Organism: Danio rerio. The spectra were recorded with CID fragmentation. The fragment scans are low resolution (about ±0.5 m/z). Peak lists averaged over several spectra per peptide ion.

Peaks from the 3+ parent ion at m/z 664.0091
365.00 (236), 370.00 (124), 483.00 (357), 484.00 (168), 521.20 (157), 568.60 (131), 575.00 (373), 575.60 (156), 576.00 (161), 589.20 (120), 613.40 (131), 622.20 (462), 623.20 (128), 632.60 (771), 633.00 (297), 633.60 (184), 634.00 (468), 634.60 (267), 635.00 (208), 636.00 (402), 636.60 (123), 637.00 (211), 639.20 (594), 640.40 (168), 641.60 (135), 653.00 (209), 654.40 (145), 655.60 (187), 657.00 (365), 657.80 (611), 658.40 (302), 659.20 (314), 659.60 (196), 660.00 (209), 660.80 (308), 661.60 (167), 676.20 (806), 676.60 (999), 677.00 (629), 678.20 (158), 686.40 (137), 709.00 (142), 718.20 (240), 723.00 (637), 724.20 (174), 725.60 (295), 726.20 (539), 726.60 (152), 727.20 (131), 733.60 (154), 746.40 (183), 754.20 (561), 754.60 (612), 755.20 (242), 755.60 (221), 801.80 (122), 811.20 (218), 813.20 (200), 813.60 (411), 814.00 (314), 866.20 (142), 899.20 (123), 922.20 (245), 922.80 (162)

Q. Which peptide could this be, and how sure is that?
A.
1. AINAIGVSDPSEISDGVFAK (confidence 0.99)

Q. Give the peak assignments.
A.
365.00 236 y3
370.00 124 b4
483.00 357 b5
484.00 168 unassigned
521.20 157 y5
568.60 131 unassigned
575.00 373 y11 2+
575.60 156 unassigned
576.00 161 unassigned
589.20 120 unassigned
613.40 131 unassigned
622.20 462 unassigned
623.20 128 unassigned
632.60 771 y12 2+
633.00 297 unassigned
633.60 184 unassigned
634.00 468 b13 2+
634.60 267 unassigned
635.00 208 unassigned
636.00 402 y6
636.60 123 unassigned
637.00 211 unassigned
639.20 594 b7
640.40 168 unassigned
641.60 135 unassigned
653.00 209 unassigned
654.40 145 unassigned
655.60 187 unassigned
657.00 365 unassigned
657.80 611 precursor-H2O 3+
658.40 302 unassigned
659.20 314 unassigned
659.60 196 unassigned
660.00 209 unassigned
660.80 308 unassigned
661.60 167 unassigned
676.20 806 unassigned
676.60 999 y13 2+
677.00 629 unassigned
678.20 158 unassigned
686.40 137 unassigned
709.00 142 unassigned
718.20 240 unassigned
723.00 637 y7
724.20 174 unassigned
725.60 295 y14 2+
726.20 539 unassigned
726.60 152 unassigned
727.20 131 unassigned
733.60 154 unassigned
746.40 183 unassigned
754.20 561 y15 2+
754.60 612 unassigned
755.20 242 unassigned
755.60 221 unassigned
801.80 122 unassigned
811.20 218 unassigned
813.20 200 unassigned
813.60 411 b17 2+
814.00 314 unassigned
866.20 142 unassigned
899.20 123 unassigned
922.20 245 b19 2+
922.80 162 unassigned

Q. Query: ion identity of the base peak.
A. Ion: y13 2+. m/z: 676.60. Corresponds to the last 13 residues (SDPSEISDGVFAK), charge 2+.

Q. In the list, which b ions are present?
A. b4, b5, b7, b13, b17 and b19.